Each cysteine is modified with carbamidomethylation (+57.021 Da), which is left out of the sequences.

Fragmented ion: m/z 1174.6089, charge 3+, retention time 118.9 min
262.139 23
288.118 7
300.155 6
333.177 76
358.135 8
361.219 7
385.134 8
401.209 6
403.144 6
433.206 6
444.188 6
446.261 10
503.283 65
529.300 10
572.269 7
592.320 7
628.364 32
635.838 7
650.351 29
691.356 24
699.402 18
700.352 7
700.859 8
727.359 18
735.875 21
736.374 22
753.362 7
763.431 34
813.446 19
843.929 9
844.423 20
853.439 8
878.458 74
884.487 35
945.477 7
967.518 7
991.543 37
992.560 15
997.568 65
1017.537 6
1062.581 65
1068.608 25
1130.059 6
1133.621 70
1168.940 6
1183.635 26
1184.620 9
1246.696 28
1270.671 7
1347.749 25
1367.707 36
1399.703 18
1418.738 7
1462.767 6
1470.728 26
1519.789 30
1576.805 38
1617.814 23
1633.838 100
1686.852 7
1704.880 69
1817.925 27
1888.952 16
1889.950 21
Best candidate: KGTEIVANAIADSEAFSIAGGGDTLAAIDLFGIADK, 99%
Molecular formula: C155H249N39O54
Mass error: +3.2 ppm
Source protein: Phosphoglycerate kinase (pgk, Q8XD03)
Protein's organism: Escherichia coli
Neutral mass: 3520.805 Da
Ion assignments:
262.139: y2
333.177: y3
446.261: y4
503.283: y5
650.351: y6
763.431: y7
878.458: y8
991.543: y9
1062.581: y10
1133.621: y11
1246.696: y12
1347.749: y13
1462.767: y14
1519.789: y15
1576.805: y16
1633.838: y17
1704.880: y18
529.300: b5
628.364: b6
699.402: b7
813.446: b8
884.487: b9
997.568: b10
1068.608: b11
1183.635: b12
592.320: b12^2
1270.671: b13
635.838: b13^2
1399.703: b14
700.352: b14^2
1470.728: b15
735.875: b15^2
1617.814: b16
1817.925: b18
1888.952: b19
1017.537: y21-H2O^2
691.356: b14-H2O^2
727.359: b15-NH3^2
1686.852: b17-H2O
843.929: b17-H2O^2
844.423: b17-NH3^2
1130.059: b24-NH3^2
1168.940: precursor-NH3^3
288.118: int. GTE
300.155: int. IAD
403.144: int. ADSE
433.206: int. DLFG
700.859: b14^2 M+1
736.374: b15^2 M+1
1889.950: b19 M+1

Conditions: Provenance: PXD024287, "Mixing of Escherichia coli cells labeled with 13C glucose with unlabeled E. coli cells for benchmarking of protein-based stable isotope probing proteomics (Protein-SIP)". Derived from Escherichia coli. Experimental condition: strain: K-12; material: cell pellet; medium: M9 minimal medium with glucose. Proteins were subjected to digestion with trypsin. Spectra from Q Exactive Plus, fragmentation method HCD.